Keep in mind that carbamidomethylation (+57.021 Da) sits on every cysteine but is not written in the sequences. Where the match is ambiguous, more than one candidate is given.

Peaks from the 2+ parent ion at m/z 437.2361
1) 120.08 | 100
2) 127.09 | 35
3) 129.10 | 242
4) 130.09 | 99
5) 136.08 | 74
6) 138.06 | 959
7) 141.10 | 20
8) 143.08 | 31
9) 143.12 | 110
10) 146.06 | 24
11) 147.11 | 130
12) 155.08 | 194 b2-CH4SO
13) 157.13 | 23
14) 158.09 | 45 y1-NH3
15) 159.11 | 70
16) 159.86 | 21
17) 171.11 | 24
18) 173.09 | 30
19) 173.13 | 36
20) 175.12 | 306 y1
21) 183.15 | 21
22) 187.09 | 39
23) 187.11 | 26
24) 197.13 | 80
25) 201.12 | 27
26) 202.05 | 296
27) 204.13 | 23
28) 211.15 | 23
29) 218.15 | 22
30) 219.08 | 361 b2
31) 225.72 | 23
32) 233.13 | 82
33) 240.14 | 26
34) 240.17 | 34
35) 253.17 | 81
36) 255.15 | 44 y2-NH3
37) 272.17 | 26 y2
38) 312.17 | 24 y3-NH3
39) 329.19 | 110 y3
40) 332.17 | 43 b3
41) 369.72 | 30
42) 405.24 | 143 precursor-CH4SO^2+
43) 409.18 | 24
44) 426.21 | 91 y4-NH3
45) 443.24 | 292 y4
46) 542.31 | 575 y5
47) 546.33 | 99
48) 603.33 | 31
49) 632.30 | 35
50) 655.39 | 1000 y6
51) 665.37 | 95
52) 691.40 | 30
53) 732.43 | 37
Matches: {"AM[+15.9949]IVNGPR": "near certain"}
Modified residues: oxidation on M2 | Molecular formula: C36H64N12O11S | Theoretical neutral mass: 872.4538 Da | Explained intensity: 50% | Backbone bonds with an ion: 6 of 7 | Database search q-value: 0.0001

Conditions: Taxon: Arabidopsis thaliana. Sample details: strain: Col-0; genotype: wild type; material: seedlings (cotyledons); treatment: lincomycin; time: 6 days after sowing; extract: soluble protein fraction. Protein digestion was performed with trypsin. The experiment used Q Exactive as its mass spectrometer.